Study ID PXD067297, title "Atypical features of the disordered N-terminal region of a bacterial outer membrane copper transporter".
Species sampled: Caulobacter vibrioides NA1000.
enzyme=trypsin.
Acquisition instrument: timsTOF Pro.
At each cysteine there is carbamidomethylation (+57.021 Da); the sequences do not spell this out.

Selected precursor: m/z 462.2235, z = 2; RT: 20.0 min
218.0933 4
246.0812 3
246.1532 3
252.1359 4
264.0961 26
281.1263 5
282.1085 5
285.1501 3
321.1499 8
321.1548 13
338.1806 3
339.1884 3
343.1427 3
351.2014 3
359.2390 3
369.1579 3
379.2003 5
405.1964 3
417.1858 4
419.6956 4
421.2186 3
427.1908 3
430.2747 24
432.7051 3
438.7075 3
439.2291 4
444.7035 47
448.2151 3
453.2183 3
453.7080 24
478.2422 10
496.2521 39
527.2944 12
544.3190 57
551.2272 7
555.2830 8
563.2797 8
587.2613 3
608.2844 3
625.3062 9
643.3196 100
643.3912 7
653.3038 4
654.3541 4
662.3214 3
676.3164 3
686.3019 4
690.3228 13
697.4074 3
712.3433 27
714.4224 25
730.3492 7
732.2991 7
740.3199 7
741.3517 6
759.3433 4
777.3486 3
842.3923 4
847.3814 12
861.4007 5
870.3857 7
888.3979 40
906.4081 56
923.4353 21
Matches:
1) NPS(-h2o)FGTYR [85%]
Modified residues: dehydration on S3
Calculated monoisotopic mass: 922.4297 Da
Precursor mass error: +3.0 ppm
Share of listed intensity explained: 40%
Bonds covered: 6 of 7
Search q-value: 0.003
Protein match: TonB-dependent outer membrane receptor ChvT (chvT, A0A0H3CCA6)
Protein's organism: Caulobacter vibrioides
Stretches of unproven order: Y7-R8
Fragment matches: 264.0961: b3-NH3; 281.1263: b3; 321.1548: y2-NH3; 338.1806: y2; 405.1964: y7 2+; 421.2186: y3-H2O; 439.2291: y3; 453.2183: precursor-H2O 2+; 453.7080: precursor-NH3 2+; 478.2422: y4-H2O; 496.2521: y4; 625.3062: y5-H2O; 643.3196: y5; 712.3433: y6; 732.2991: b7-NH3; 923.4353: precursor